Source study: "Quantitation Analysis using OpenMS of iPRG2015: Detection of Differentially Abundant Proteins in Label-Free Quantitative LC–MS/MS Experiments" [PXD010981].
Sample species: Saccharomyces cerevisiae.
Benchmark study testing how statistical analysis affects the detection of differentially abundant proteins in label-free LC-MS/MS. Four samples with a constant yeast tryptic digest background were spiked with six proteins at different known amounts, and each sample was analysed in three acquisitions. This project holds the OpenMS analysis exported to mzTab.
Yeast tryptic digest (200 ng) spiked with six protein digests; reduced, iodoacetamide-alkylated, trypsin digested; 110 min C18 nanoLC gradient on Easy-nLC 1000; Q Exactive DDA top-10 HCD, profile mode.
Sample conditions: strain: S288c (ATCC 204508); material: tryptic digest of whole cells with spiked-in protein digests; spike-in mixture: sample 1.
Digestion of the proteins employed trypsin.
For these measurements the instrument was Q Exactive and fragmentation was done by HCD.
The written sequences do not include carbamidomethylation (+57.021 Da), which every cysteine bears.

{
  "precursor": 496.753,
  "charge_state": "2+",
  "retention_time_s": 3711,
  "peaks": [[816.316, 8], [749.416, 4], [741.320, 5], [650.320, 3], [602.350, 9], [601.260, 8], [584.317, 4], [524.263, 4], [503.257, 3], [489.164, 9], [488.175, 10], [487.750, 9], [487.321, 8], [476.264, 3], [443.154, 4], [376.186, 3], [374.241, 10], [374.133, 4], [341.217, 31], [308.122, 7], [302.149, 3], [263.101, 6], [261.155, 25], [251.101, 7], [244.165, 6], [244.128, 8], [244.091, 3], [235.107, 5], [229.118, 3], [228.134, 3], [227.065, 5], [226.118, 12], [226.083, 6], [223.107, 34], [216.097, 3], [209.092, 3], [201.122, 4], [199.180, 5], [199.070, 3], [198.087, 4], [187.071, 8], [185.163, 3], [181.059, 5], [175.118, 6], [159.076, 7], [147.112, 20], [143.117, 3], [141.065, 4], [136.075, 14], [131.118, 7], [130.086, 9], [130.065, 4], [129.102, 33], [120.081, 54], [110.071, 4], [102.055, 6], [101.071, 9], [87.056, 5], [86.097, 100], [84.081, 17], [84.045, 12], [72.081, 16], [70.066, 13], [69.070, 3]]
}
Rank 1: QDFDLLNK
Posterior probability: 99%
Share of listed intensity explained: 68%
Source protein: Inositol hexakisphosphate and diphosphoinositol-pentakisphosphate kinase (VIP1, Q06685)
Interpreted peaks: imm Q-NH3 = 84.045; imm K-NH3 = 84.081; imm L/I = 86.097; imm N = 87.056; a1 = 101.071; imm F = 120.081; y1-H2O = 129.102; y1-NH3 = 130.086; y1 = 147.112; internal-DL-CO = 201.122; a2 = 216.097; b2-H2O = 226.083; b2-NH3 = 227.065; internal-LN = 228.134; internal-DL = 229.118; internal-DF-CO = 235.107; b2 = 244.091; y2-NH3 = 244.128; y4²⁺ = 244.165; y2 = 261.155; internal-DF = 263.101; internal-LLN = 341.217; b3-NH3 = 374.133; y3 = 374.241; internal-FDL = 376.186; y4 = 487.321; prec-H2O²⁺ = 487.750; b4-H2O = 488.175; b4-NH3 = 489.164; b5-H2O = 601.260; y5 = 602.350; y6 = 749.416